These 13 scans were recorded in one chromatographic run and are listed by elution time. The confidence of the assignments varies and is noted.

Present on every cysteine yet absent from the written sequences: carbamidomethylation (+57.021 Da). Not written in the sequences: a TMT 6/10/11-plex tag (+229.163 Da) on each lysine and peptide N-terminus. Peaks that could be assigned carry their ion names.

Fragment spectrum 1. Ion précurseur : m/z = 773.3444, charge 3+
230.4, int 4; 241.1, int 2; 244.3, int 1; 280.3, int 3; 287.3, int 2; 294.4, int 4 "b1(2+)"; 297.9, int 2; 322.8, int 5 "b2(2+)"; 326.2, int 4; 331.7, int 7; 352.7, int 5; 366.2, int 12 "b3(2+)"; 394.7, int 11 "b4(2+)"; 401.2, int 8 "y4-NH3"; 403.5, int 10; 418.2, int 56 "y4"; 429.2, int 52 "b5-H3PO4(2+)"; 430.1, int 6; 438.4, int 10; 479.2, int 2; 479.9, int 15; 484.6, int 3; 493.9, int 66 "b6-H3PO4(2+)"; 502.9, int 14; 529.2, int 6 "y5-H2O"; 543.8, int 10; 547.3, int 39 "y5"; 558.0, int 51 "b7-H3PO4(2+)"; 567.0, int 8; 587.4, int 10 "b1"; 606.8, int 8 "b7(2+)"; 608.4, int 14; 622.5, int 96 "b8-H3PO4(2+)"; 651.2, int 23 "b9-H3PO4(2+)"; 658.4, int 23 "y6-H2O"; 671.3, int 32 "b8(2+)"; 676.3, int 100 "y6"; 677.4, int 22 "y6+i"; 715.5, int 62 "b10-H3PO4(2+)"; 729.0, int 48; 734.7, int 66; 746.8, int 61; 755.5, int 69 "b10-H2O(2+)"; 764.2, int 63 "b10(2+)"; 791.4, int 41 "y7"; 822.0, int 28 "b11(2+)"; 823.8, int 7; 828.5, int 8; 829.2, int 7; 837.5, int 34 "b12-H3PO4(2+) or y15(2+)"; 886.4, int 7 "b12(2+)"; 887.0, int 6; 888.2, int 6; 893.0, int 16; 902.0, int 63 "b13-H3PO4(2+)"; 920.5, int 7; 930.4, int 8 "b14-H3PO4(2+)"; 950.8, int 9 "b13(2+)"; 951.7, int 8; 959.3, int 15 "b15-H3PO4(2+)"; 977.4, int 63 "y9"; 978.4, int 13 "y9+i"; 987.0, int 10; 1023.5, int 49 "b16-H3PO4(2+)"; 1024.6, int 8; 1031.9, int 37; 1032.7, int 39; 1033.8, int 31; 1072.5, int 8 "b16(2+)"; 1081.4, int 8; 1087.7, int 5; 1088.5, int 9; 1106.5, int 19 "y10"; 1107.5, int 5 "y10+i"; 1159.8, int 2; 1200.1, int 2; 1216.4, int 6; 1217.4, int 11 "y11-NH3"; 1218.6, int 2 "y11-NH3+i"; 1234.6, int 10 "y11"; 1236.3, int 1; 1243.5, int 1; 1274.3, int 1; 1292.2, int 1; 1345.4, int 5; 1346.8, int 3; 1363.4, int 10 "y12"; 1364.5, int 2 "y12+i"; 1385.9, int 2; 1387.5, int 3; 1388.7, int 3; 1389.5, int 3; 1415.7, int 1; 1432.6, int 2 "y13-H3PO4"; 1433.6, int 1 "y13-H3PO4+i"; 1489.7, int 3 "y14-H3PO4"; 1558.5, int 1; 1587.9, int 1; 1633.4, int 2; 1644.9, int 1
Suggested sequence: KGSGS(+79.97)EQEGEDEEGGER (confidence 0.98)
Precursor error: +0.0 ppm; Share of listed intensity explained: 69%; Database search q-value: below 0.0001; Species: Homo sapiens

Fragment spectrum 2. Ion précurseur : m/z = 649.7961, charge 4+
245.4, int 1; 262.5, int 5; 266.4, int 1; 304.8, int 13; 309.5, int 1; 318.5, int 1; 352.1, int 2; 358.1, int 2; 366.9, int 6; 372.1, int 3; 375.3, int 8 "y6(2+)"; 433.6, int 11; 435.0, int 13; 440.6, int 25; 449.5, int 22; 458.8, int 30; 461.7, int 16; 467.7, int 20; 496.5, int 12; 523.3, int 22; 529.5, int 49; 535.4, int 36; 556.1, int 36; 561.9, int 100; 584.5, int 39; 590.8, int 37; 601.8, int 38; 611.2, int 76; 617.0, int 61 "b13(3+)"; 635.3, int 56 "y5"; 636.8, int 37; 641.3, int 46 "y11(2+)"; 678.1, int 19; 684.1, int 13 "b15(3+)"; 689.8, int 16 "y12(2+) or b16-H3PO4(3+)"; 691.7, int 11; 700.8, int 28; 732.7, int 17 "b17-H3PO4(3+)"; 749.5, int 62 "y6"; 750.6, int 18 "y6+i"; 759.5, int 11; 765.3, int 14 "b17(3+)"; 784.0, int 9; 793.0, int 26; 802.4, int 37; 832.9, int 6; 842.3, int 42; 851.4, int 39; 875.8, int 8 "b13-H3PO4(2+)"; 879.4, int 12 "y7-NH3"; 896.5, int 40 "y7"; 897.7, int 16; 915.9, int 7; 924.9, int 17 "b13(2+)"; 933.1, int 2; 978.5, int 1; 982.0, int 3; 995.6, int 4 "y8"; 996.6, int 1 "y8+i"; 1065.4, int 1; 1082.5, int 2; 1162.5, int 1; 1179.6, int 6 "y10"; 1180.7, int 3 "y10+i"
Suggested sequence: ERERDHS(+79.97)PTPSVFNSDEER (confidence 0.80); ERERDHSPT(+79.97)PSVFNSDEER (confidence 0.15)
Species: Homo sapiens

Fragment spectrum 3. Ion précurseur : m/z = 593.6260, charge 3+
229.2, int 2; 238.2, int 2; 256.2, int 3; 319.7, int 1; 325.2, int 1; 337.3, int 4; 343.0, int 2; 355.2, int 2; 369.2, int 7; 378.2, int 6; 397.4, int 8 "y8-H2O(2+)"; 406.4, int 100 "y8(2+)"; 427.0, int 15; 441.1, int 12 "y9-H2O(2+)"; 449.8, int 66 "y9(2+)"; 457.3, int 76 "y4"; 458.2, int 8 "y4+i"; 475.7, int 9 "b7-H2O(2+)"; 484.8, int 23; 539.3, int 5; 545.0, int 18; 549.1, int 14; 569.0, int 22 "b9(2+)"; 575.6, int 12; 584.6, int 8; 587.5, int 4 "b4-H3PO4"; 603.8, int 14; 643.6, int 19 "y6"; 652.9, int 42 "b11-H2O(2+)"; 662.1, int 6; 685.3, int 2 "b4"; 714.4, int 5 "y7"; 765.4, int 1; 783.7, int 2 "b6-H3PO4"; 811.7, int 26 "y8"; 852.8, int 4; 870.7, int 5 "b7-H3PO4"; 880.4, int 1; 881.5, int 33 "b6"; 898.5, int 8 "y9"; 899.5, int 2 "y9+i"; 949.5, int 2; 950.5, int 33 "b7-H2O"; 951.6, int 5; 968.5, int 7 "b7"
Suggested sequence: NSSS(+79.97)PVSPASVPGQR (confidence 0.45); NS(+79.97)SSPVSPASVPGQR (confidence 0.25); NSS(+79.97)SPVSPASVPGQR (confidence 0.20)
Species: Homo sapiens

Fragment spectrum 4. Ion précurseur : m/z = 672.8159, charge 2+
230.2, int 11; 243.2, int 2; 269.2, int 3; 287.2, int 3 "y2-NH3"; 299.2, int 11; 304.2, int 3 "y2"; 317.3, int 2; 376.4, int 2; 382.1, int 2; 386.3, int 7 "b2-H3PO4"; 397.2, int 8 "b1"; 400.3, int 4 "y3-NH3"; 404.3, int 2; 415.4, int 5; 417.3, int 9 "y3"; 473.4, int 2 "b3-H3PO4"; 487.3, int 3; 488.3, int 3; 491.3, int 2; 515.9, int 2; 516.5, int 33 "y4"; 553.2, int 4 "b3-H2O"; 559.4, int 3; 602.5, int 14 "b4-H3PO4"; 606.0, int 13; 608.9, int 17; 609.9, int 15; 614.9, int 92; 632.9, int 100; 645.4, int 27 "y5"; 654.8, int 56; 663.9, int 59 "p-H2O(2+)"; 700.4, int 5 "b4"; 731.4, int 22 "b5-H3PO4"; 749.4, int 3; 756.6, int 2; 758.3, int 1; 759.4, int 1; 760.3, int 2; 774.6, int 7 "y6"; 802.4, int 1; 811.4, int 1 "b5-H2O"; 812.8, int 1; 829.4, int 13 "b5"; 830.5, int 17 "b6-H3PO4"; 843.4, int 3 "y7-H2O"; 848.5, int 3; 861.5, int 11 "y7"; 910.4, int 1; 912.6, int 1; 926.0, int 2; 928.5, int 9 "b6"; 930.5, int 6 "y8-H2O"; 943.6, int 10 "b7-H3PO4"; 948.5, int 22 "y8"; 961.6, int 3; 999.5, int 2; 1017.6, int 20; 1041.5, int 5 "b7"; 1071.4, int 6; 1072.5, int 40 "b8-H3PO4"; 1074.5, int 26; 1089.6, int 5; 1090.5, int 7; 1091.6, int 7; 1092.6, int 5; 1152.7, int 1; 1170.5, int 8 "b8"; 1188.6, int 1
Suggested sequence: S(+79.97)SSEEVLER (confidence 0.65); SS(+79.97)SEEVLER (confidence 0.20); SSS(+79.97)EEVLER (confidence 0.15)
Species: Homo sapiens

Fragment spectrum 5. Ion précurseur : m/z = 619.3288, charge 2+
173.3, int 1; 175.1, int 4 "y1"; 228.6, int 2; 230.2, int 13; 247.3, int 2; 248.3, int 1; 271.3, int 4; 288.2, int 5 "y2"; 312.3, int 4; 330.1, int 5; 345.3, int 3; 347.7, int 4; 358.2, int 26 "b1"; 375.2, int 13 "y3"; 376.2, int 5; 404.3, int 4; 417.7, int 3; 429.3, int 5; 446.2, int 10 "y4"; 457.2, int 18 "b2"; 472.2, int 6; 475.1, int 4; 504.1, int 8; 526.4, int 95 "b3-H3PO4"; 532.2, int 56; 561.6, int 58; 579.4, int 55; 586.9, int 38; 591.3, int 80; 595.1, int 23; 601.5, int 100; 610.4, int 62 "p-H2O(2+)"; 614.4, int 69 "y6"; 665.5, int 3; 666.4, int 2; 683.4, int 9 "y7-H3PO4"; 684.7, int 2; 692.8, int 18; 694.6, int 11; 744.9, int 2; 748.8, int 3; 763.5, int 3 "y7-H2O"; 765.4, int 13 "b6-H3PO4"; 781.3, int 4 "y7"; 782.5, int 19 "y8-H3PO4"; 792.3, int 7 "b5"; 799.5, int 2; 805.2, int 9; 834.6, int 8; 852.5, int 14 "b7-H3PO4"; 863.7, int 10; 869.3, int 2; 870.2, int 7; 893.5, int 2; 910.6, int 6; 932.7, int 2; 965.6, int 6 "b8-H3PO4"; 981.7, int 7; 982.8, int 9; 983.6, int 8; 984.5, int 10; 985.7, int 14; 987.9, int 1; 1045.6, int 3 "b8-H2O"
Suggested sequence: QVS(+79.97)PAASLR (confidence 0.99)
Precursor error: +0.0 ppm; Share of listed intensity explained: 38%; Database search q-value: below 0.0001; Species: Homo sapiens

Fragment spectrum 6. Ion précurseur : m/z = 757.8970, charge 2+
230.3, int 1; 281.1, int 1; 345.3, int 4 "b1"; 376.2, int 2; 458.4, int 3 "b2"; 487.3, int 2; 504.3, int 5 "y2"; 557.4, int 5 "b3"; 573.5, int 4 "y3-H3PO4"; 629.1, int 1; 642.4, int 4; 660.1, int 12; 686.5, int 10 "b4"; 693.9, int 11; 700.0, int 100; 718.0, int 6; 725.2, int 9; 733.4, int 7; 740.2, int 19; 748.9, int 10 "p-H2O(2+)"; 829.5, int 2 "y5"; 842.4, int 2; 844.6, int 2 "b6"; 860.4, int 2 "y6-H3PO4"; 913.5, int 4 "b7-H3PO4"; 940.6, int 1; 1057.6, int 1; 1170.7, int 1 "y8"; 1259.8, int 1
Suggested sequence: DIVEASS(+79.97)QK (confidence 0.95)
Precursor error: -0.0 ppm; Share of listed intensity explained: 22%; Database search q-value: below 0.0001; Species: Homo sapiens

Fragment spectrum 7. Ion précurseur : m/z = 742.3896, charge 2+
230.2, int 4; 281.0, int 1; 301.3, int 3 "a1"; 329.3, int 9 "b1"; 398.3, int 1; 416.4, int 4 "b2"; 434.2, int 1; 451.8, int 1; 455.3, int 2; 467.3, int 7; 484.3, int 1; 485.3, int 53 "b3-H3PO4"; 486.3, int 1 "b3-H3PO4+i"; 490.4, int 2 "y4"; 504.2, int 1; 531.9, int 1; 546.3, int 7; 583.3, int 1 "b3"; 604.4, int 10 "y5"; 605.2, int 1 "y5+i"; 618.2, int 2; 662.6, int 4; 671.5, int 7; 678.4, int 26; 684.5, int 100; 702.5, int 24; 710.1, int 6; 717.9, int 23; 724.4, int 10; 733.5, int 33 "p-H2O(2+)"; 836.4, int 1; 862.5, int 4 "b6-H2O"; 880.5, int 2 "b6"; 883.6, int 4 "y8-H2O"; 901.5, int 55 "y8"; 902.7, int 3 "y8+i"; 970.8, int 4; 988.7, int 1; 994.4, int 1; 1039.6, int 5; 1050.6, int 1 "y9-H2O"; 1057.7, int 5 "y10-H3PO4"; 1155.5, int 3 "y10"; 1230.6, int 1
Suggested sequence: VSS(+79.97)PTVNTTLR (confidence 0.90); VS(+79.97)SPTVNTTLR (confidence 0.05)
Precursor error: +0.0 ppm; Share of listed intensity explained: 45%; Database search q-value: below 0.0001; Species: Homo sapiens

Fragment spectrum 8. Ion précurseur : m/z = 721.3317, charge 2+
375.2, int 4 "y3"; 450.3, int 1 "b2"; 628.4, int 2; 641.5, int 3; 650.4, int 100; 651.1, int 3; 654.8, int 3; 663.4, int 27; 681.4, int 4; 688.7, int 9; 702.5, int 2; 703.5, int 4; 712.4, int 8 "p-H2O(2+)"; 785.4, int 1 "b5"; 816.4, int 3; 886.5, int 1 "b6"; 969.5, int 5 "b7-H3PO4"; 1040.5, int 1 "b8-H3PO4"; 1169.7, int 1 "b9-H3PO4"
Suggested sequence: GYSFTTT(+79.97)AER (confidence 0.80)

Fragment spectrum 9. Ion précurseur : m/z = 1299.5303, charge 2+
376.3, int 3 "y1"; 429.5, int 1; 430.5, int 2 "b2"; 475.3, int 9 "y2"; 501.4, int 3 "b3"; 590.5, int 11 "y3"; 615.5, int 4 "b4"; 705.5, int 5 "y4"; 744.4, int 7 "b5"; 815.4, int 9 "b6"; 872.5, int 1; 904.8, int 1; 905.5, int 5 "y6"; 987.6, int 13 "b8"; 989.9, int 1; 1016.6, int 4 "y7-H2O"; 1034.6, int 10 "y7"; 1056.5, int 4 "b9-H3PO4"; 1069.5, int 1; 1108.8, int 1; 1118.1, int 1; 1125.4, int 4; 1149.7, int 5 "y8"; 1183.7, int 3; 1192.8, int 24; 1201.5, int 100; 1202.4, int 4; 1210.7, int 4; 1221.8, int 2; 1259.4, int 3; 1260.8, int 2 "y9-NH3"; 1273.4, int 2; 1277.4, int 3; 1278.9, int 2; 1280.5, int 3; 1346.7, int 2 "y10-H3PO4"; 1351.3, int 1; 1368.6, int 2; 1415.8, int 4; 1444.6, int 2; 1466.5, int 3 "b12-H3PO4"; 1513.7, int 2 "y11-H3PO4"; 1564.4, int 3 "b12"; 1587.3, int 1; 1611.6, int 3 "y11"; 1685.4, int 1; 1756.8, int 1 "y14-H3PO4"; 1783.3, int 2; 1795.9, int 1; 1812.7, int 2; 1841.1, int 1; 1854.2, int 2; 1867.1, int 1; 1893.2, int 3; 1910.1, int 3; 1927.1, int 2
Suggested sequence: EAANEAGDS(+79.97)S(+79.97)QDEAEDDVK (confidence 0.99)
Precursor error: -0.0 ppm; Share of listed intensity explained: 36%; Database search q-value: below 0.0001; Species: Homo sapiens

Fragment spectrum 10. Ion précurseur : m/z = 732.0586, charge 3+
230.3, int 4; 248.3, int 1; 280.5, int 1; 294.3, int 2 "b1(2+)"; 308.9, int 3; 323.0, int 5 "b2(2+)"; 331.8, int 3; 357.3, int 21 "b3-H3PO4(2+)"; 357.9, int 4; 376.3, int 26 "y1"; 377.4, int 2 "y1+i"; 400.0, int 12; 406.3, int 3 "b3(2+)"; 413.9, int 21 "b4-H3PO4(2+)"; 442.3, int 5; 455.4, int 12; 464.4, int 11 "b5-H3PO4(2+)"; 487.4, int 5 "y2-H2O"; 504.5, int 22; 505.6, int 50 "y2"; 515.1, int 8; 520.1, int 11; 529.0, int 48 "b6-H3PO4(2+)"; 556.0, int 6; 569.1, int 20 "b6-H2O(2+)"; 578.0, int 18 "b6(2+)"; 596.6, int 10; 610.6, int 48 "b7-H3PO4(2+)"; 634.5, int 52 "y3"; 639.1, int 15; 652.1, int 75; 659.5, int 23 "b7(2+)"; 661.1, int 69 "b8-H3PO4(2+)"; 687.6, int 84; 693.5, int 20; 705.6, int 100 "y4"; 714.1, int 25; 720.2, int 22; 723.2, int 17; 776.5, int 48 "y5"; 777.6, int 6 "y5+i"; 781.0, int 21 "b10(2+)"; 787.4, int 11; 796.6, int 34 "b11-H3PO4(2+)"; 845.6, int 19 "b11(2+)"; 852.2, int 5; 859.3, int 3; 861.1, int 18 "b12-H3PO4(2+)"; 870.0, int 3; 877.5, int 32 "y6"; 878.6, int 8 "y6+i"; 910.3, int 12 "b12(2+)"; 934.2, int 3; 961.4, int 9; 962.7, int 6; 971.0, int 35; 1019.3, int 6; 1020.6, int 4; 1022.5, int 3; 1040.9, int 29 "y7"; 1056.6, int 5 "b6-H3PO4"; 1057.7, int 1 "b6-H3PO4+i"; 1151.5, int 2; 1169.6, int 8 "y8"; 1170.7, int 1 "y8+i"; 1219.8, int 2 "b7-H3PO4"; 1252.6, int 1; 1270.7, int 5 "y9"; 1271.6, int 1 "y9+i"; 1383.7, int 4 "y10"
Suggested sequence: KGS(+79.97)ITEYTAAEEK (confidence 0.99)
Precursor error: +0.0 ppm; Share of listed intensity explained: 63%; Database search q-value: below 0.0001; Species: Homo sapiens

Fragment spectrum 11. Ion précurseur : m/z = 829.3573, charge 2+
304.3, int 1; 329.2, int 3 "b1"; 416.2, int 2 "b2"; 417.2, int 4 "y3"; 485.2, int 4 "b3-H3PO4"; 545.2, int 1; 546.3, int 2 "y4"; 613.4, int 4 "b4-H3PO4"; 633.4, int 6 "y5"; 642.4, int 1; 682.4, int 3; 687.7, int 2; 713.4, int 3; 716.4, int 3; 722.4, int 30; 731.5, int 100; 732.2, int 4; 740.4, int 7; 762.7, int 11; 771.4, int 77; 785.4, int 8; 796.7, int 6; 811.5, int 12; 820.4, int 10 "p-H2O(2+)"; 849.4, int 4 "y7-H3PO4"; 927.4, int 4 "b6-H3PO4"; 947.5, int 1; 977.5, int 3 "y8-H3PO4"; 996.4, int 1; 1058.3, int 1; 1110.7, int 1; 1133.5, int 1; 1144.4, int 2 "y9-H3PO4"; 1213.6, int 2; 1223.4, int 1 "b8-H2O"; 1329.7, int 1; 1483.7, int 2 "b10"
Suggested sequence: VSS(+79.97)QS(+79.97)FSEIER (confidence 0.80); VSS(+79.97)QSFS(+79.97)EIER (confidence 0.15)
Species: Homo sapiens

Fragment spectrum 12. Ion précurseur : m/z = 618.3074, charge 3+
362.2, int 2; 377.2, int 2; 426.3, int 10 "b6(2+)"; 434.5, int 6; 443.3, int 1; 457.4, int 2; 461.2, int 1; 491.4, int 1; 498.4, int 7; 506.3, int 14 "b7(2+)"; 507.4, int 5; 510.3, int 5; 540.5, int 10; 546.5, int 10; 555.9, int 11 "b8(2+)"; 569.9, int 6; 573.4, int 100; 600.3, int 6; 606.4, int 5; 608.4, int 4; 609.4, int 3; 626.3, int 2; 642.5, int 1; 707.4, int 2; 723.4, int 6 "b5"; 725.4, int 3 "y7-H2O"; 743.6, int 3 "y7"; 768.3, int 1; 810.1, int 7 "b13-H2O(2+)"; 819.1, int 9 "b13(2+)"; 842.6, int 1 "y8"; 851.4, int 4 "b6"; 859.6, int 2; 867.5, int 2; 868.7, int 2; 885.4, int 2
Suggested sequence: ASS(+79.97)PAQCVTPVQTVV (confidence 0.75); AS(+79.97)SPAQCVTPVQTVV (confidence 0.15)
Species: Homo sapiens

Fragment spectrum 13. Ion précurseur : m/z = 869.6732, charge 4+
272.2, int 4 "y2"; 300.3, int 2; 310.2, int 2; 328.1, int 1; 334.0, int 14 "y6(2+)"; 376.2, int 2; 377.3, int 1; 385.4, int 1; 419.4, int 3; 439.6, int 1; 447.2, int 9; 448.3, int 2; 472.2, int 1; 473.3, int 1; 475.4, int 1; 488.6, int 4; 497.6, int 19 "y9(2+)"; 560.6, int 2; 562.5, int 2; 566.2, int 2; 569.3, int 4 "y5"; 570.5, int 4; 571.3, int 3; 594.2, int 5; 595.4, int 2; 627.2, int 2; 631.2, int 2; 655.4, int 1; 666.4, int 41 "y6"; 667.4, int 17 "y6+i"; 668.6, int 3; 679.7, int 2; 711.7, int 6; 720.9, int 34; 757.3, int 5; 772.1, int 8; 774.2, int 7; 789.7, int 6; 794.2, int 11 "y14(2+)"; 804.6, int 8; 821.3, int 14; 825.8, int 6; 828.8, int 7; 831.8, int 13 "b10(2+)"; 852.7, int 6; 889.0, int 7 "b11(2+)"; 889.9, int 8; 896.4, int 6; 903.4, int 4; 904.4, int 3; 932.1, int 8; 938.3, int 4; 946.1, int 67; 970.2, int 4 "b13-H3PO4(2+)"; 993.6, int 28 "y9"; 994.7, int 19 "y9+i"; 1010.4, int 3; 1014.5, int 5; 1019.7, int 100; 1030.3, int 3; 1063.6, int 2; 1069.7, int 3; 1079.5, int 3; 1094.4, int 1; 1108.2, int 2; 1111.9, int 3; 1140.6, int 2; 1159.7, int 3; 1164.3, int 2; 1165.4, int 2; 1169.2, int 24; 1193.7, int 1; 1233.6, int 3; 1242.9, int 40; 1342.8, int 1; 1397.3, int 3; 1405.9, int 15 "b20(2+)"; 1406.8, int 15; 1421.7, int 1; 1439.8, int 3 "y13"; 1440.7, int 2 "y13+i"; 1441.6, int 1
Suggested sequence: KTSFDQDS(+79.97)DVDIFPSDFPTEPPSLPR (confidence 0.60); KTS(+79.97)FDQDSDVDIFPSDFPTEPPSLPR (confidence 0.30); KT(+79.97)SFDQDSDVDIFPSDFPTEPPSLPR (confidence 0.10)
Species: Homo sapiens

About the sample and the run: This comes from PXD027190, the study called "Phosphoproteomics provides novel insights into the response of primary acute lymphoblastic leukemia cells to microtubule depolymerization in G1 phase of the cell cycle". The sample was prepared from Homo sapiens. The study asks which protein expression and phosphorylation changes follow microtubule depolymerization by vincristine in G1-phase primary acute lymphoblastic leukemia cells. Elutriated G1 cells were treated with vehicle or vincristine for 12 h, with or without palbociclib pretreatment to block death induction, in biological triplicate and measured by TMT-multiplexed phosphoproteomics and total proteomics. Conditions of this sample: strain: ALL-5 primary acute lymphoblastic leukemia cells; material: cells (G1 phase, elutriated); health: acute lymphoblastic leukemia; medium: Iscove's Modified Dulbecco's Medium with supplements; extract: phosphopeptide enriched (TiO2 and Fe-NTA). Proteolysis was carried out with trypsin. Recorded on Orbitrap Fusion Lumos. Fragment tolerance: 0.5 m/z.